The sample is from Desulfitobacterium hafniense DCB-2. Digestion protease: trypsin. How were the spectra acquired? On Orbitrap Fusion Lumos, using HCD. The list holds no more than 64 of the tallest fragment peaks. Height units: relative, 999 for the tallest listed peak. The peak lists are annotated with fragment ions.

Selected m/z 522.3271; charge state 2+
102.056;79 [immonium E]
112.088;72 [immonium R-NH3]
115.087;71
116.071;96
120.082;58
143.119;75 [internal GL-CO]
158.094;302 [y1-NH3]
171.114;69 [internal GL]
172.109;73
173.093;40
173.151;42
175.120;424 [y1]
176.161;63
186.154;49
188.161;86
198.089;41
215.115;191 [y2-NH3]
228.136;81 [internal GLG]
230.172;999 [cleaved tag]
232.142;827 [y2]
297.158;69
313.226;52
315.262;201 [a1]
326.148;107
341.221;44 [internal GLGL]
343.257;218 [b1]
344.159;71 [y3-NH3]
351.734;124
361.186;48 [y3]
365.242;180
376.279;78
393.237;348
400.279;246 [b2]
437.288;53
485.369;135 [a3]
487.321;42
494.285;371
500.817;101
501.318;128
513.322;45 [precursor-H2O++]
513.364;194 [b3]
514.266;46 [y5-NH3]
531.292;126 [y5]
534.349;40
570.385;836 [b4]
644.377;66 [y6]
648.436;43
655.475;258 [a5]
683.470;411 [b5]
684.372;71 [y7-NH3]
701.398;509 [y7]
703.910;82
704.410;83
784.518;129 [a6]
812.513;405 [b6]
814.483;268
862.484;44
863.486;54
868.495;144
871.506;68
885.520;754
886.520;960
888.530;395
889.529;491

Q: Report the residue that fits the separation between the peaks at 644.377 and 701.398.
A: With a residue mass of 57.021, glycine (G) matches the gap of 57.021.

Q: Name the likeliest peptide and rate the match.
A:
- (tmt)-LGLGLEGR	secure